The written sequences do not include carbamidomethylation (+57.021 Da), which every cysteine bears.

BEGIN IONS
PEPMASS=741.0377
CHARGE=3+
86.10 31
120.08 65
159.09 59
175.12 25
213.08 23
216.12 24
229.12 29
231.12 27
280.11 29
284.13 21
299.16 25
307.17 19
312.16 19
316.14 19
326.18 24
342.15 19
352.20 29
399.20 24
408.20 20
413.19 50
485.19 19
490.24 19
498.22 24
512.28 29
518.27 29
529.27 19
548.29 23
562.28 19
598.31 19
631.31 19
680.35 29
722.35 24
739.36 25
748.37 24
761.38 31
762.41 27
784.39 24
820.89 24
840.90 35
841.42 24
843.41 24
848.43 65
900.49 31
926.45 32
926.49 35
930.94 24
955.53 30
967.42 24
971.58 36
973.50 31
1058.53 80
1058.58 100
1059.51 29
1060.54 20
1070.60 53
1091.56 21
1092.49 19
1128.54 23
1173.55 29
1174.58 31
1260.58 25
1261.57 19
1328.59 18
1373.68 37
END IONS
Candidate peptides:
* LAWGLCFLSDPISKDDVER, probability 90%
Formula: C99H153N25O31S
Calculated mass: 2220.0885 Da
Precursor mass error: +1.2 ppm
Explained intensity: 25%
Bond coverage: 7 of 18
Protein match: TraB domain-containing protein (TRABD, Q9H4I3)
Location: 212-230
Peak labels:
175.12  y1
761.38  y6
1058.53  y9
1260.58  y11
840.90  y14^2
848.43  b7
1373.68  b12
843.41  b15-H2O^2
86.10  Imm-L/I
120.08  Imm-F
159.09  Imm-W

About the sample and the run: Organism of origin: Homo sapiens. The sample: strain: 585A1 induced pluripotent stem cell line; material: cells. Peptides were generated by digestion with trypsin. MS instrument: TripleTOF 5600.